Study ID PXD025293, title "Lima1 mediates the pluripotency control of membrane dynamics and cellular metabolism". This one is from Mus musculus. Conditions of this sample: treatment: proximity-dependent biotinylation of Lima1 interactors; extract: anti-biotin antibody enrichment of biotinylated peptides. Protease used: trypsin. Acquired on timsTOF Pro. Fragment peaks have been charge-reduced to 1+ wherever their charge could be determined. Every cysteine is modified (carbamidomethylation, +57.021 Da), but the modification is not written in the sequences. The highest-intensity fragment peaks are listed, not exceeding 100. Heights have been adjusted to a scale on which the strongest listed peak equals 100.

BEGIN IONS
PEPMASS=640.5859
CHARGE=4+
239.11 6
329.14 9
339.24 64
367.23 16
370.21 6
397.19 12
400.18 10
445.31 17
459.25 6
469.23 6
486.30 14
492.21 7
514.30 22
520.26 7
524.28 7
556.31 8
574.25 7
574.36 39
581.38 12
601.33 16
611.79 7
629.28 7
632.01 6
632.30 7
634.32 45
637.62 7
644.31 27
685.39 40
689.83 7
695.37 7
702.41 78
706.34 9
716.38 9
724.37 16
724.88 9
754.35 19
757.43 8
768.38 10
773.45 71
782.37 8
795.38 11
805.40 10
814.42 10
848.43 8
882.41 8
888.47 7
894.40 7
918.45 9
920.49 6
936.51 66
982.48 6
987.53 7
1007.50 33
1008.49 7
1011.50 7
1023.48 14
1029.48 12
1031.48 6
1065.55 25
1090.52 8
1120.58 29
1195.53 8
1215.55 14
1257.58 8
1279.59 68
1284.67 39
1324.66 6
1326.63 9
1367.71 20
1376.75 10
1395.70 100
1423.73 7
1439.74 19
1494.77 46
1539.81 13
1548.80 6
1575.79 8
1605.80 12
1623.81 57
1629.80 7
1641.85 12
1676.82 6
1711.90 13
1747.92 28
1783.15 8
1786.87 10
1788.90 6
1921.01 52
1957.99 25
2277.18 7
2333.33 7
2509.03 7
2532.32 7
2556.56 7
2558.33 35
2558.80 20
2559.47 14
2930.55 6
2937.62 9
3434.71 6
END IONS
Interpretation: AIT[Dehydrated]VFSPDGHLFQVEYAQEAVKK (prob. 0.55) / AITVFS[Dehydrated]PDGHLFQVEYAQEAVKK (prob. 0.20) / AITVFSPD[Dehydrated]GHLFQVEYAQEAVKK (prob. 0.10)
The site of the modification is ambiguous.
Fragment matches, assuming the first: {"internal AQE": 329.14, "a4": 339.24, "b4": 367.23, "internal AQEA": 400.18, "y4": 445.31, "a5": 486.30, "internal EYAQ": 492.21, "b5": 514.30, "y9-H2O²⁺": 524.28, "y5": 574.36, "b6": 601.33, "b12²⁺": 634.32, "y6-NH3": 685.39, "y6": 702.41, "y7": 773.45, "y8": 936.51, "b10": 1007.50, "y9": 1065.55, "b11": 1120.58, "a13": 1367.71, "b13": 1395.70, "y12": 1439.74, "b14": 1494.77, "b15-H2O": 1605.80, "b15": 1623.81, "b16": 1786.87}